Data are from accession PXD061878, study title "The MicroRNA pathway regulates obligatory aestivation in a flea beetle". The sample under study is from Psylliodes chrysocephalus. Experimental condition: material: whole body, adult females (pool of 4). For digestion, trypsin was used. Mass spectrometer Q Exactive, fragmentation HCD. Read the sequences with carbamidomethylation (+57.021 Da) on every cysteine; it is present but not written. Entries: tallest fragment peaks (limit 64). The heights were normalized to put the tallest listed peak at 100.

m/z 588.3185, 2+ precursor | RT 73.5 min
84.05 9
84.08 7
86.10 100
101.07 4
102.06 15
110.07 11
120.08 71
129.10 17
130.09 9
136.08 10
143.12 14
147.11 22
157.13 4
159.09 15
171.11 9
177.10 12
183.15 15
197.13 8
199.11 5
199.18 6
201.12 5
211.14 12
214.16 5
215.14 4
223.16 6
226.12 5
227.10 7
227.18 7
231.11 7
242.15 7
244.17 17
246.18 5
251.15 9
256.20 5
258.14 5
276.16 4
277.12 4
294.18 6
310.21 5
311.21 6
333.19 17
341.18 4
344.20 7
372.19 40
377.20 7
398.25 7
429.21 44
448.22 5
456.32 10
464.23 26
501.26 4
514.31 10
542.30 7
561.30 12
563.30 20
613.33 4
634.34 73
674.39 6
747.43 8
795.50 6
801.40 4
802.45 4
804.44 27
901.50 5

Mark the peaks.
147.11 → y1 +K
276.16 → y2 +E
377.20 → y3 +T
464.23 → y4 +S
563.30 → y5 +V
634.34 → y6 +A
747.43 → y7 +I
804.44 → y8 +G
372.19 → b3 +(pyro)-QFL
429.21 → b4 +G
542.30 → b5 +I
613.33 → b6 +A
129.10 → y1-18
130.09 → y1-17
258.14 → y2-18
84.05 → a1
231.11 → a2
344.20 → a3
514.31 → a5
143.12 → int LG-28
171.11 → int LG
242.15 → int GIA
84.08 → imm(K-17)
86.10 → imm(L/I)
101.07 → imm(Q)
102.06 → imm(E)
120.08 → imm(F)

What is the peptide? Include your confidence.
(pyro)-QFLGIAVSTEK (almost certain)